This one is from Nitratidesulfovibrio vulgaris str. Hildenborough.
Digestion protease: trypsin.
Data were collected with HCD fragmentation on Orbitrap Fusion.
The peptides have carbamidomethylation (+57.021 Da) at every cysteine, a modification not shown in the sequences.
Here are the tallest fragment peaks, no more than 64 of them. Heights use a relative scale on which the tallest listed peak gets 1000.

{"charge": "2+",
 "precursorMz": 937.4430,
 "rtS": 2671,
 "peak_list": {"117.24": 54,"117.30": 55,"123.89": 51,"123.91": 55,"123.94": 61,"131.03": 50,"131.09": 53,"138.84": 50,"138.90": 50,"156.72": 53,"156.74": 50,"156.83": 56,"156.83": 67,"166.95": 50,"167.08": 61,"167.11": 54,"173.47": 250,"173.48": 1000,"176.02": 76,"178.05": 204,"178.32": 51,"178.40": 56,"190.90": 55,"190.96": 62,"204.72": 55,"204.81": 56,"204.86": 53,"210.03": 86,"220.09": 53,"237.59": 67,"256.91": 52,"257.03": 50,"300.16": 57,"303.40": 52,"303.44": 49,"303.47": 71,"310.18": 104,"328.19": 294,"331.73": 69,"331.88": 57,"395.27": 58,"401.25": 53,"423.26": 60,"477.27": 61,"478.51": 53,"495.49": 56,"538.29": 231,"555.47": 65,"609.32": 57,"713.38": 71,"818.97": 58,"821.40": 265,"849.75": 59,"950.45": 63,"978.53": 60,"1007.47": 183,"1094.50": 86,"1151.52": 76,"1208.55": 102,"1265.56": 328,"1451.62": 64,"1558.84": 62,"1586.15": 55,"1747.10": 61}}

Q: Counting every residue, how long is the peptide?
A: 21 residues.

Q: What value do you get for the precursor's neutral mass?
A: Taking the proton mass 1.00728 off the m/z and then multiplying by 2 gives 1872.871 Da.

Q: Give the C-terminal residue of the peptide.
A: Lysine (K).

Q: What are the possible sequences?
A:
1. (-17.03)-QVVLDAGGGSGEGASESTAAK, probability 0.99

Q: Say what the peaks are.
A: internal LDA (300.16) | b3 (310.18) | internal VLD (328.19) | a4 (395.27) | b4 (423.26) | y5 (477.27) | b5 (538.29) | b6 (609.32) | y9 (821.40) | y10 (950.45) | y11 (1007.47) | y12 (1094.50) | y13 (1151.52) | y14 (1208.55) | y15 (1265.56) | y17 (1451.62)